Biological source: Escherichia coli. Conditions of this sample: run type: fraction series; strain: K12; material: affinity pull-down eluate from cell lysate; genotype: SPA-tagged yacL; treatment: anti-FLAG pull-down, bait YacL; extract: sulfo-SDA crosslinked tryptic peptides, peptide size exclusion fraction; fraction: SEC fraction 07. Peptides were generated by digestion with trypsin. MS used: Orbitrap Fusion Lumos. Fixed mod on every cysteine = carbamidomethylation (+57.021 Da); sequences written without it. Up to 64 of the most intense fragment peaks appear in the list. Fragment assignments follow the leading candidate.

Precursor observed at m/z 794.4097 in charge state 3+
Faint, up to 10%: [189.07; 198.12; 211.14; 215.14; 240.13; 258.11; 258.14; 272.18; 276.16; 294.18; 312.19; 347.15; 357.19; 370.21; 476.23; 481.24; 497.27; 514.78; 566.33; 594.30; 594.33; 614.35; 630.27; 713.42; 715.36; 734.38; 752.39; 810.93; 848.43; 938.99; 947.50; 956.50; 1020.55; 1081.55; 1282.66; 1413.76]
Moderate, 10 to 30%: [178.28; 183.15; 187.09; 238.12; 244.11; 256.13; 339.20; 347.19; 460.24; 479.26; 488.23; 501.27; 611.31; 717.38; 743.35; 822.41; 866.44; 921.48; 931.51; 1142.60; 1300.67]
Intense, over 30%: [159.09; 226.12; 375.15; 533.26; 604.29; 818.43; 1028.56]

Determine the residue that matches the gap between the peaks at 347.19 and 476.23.
Gap: 129.04 | Match: glutamate (E) | Residue mass: 129.04

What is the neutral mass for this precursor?
It is 2380.207 Da, since (m/z − 1.00728) × 3 gives that value.

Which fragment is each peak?
276.16 = y2 +EK | 347.19 = y3 +A | 476.23 = y4 +E | 533.26 = y5 +G | 604.29 = y6 +A | 717.38 = y7 +I | 818.43 = y8 +T | 931.51 = y9 +L | 1028.56 = y10 +P | 514.78 = y10^2 | 1142.60 = y11 +N | 1300.67 = y13 +GT | 1413.76 = y14 +L | 947.50 = y19^2 | 189.07 = b2 +MG | 375.15 = b3 +W | 488.23 = b4 +L | 743.35 = b7 +PSA | 1081.55 = b10 +PQL | 258.14 = y2-H2O | 1282.66 = y13-H2O | 810.93 = y16-H2O^2 | 938.99 = y19-NH3^2 | 347.15 = a3 | 460.24 = a4 | 715.36 = a7 | 183.15 = internal LP-CO | 198.12 = internal PQ-CO | 211.14 = internal LP | 215.14 = internal LT | 226.12 = internal PQ | 238.12 = internal PSA-H2O | 244.11 = internal GW | 256.13 = internal PSA | 258.11 = internal AGE | 294.18 = internal PLT-H2O | 312.19 = internal PLT | 339.20 = internal PQL | 357.19 = internal GWL | 481.24 = internal PSAPQ | 497.27 = internal PQLGT | 594.33 = internal PSAPQL | 611.31 = internal PQLGTN | 159.09 = imm W

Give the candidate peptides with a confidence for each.
MGWLPSAPQLGTNPLTIAGEAEK
Estimated probability: 0.99

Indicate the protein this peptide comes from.
Respiratory nitrate reductase 1 alpha chain (narG, P09152), residues 653 to 675.

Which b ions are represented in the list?
b2, b3, b4, b7 and b10.

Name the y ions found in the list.
y2, y3, y4, y5, y6, y7, y8, y9, y10, y11, y13, y14 and y19.

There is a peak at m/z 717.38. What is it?
m/z 717.38 is assigned as y7, that is, the last 7 residues (IAGEAEK), charge 1+.